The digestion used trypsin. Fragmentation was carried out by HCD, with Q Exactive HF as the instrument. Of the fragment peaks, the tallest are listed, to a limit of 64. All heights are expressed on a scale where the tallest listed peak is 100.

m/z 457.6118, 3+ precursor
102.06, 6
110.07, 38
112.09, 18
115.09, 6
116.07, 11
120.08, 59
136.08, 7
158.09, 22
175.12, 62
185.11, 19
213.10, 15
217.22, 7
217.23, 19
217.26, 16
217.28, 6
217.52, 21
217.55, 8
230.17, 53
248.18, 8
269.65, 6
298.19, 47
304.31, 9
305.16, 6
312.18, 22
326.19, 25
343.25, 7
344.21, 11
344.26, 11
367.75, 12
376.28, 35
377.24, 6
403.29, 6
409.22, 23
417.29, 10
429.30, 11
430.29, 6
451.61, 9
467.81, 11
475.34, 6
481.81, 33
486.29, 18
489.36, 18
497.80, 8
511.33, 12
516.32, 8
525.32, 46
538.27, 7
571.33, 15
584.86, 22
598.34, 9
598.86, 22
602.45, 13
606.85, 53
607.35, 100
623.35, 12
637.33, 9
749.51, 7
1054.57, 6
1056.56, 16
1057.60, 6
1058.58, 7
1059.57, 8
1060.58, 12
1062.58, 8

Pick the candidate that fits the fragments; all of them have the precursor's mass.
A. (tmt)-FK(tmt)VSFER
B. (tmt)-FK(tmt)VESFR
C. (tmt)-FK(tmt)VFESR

Answer: B
The b and y ion matches total 8 for A, 11 for B and 8 for C.

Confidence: very high
Explained peaks: 175.12 y1; 120.08 immonium F; 230.17 cleaved tag; 525.32 b5++; 481.81 b4++; 409.22 y3; 158.09 y1-NH3; 598.86 b6++; 112.09 immonium R-NH3; 367.75 b2++; 417.29 b3++; 451.61 precursor-H2O+++; 637.33 y5; 516.32 b5-H2O++; 497.80 y6++; 538.27 y4; 305.16 y2-NH3; 102.06 immonium E; 377.24 b1